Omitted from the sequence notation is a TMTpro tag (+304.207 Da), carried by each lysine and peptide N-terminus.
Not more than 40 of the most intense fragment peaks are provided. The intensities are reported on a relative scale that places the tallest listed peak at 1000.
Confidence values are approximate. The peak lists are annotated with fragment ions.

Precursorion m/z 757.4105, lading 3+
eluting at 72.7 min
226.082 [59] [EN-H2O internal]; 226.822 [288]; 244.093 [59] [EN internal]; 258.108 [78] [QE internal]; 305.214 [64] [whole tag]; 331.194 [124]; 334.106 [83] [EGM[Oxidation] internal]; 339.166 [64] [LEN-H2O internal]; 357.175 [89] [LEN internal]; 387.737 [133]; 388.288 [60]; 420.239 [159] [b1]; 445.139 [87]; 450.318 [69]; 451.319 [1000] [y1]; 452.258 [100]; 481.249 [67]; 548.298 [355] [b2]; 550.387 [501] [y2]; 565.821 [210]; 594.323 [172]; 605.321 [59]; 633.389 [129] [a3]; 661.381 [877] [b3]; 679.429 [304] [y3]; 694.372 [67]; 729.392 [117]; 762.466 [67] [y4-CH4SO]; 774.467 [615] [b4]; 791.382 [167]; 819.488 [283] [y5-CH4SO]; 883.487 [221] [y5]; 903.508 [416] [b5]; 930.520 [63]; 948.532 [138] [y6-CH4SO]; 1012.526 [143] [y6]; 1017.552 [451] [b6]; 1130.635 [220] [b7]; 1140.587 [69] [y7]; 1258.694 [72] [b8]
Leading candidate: DQLLENLQEGM[Oxidation]EVK (prob. 0.99)
Monoisotopic mass: 2269.2121 Da | Precursor mass error: -1.1 ppm | Matched intensity: 79% | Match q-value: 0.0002 | Order not shown by the fragments: G10-M11

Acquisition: Proteins were subjected to digestion with trypsin. The instrument was Orbitrap Fusion Lumos.